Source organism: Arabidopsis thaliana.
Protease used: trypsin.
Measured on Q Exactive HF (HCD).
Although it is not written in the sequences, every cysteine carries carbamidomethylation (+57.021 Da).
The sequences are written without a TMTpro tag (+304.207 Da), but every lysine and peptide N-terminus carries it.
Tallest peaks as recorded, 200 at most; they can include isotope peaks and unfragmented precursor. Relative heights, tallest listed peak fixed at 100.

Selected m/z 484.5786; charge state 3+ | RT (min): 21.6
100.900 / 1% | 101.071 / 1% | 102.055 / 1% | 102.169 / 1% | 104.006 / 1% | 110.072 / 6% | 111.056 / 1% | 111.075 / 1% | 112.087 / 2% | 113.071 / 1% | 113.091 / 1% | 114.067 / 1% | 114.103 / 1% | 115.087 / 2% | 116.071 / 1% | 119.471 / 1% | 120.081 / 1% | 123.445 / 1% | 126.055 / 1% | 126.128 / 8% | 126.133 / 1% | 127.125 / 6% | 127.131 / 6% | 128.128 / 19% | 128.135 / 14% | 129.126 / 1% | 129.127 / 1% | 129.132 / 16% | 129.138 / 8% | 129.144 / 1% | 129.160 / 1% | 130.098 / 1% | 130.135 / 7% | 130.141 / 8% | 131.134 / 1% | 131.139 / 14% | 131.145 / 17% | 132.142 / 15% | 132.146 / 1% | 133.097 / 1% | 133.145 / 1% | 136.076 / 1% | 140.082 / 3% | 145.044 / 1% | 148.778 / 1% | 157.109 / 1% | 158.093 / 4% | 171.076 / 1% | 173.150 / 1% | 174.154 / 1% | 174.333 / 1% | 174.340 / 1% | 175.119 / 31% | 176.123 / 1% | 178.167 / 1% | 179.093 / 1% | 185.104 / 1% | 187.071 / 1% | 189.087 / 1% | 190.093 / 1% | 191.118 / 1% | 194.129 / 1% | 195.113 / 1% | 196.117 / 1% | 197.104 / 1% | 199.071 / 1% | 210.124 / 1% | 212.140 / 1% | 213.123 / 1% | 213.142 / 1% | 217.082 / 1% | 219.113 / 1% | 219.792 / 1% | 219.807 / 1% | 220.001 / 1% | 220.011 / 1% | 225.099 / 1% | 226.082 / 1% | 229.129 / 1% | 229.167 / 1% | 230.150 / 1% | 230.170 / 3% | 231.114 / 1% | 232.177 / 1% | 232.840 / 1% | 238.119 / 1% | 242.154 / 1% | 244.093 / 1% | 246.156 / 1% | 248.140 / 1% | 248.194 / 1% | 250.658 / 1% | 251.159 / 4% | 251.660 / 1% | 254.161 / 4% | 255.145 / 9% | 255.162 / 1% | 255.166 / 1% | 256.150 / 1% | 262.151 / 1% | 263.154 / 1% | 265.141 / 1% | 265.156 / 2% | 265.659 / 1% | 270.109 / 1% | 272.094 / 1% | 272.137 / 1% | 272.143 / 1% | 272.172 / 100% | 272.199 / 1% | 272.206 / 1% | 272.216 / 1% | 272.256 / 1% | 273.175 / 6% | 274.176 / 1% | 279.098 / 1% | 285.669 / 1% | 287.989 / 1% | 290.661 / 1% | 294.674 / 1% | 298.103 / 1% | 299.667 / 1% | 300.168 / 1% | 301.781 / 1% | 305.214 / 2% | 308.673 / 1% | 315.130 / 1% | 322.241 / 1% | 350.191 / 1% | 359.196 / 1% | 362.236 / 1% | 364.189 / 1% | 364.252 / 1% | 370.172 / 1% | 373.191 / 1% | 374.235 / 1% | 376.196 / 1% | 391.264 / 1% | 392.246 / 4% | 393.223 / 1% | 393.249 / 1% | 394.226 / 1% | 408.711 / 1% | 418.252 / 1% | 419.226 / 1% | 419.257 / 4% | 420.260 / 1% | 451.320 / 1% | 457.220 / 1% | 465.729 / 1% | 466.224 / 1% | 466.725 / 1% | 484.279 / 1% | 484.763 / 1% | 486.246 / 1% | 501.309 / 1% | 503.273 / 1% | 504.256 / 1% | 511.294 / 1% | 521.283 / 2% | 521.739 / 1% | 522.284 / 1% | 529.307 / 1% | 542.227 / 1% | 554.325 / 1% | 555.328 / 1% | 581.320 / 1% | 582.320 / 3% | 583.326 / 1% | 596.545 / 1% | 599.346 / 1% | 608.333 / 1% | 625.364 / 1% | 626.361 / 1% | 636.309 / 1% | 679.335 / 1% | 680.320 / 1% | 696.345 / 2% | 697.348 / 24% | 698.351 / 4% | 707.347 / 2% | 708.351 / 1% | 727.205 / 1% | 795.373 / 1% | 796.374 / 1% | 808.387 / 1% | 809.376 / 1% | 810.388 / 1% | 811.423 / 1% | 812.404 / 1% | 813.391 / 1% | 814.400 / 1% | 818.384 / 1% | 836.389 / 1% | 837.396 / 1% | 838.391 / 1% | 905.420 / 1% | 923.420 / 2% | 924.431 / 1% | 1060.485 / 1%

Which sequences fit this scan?
SHSEADQFAR
Reliability: very high

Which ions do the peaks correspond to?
[(101.071, "imm. Q"), (102.055, "imm. E"), (110.072, "imm. H"), (111.075, "imm. H M+1"), (112.087, "imm. R-NH3"), (113.091, "imm. R-NH3 M+1"), (120.081, "imm. F"), (126.128, "reporter ion"), (126.133, "reporter ion"), (127.125, "reporter ion"), (127.131, "reporter ion"), (128.128, "reporter ion"), (128.135, "reporter ion"), (129.126, "reporter ion"), (129.127, "reporter ion"), (129.132, "reporter ion"), (129.138, "reporter ion"), (129.144, "reporter ion"), (130.135, "reporter ion"), (130.141, "reporter ion"), (131.134, "reporter ion"), (131.139, "reporter ion"), (131.145, "reporter ion"), (132.142, "reporter ion"), (132.146, "reporter ion"), (133.145, "reporter ion"), (157.109, "y1-H2O"), (158.093, "y1-NH3"), (175.119, "y1"), (176.123, "y1 M+1"), (229.129, "y2-NH3"), (246.156, "y2"), (265.156, "b2^2"), (265.659, "b2^2 M+1"), (299.667, "b3-H2O^2"), (300.168, "b3-H2O^2 M+1"), (305.214, "whole tag"), (308.673, "b3^2"), (315.130, "internal-ADQ"), (364.189, "b4-H2O^2"), (364.252, "a1"), (373.191, "b4^2"), (376.196, "y3-NH3"), (392.246, "b1"), (393.223, "y3"), (393.249, "b1 M+1"), (394.226, "y3 M+1"), (408.711, "b5^2"), (457.220, "b6-H2O^2"), (466.224, "b6^2"), (466.725, "b6^2 M+1"), (501.309, "a2"), (503.273, "y4-H2O"), (504.256, "y4-NH3"), (511.294, "b2-H2O"), (521.283, "y4"), (521.739, "b7-NH3^2"), (522.284, "y4 M+1"), (529.307, "b2"), (636.309, "y5"), (707.347, "y6"), (708.351, "y6 M+1"), (818.384, "y7-H2O"), (836.389, "y7"), (837.396, "y7 M+1"), (905.420, "y8-H2O"), (923.420, "y8"), (924.431, "y8 M+1"), (1060.485, "y9")]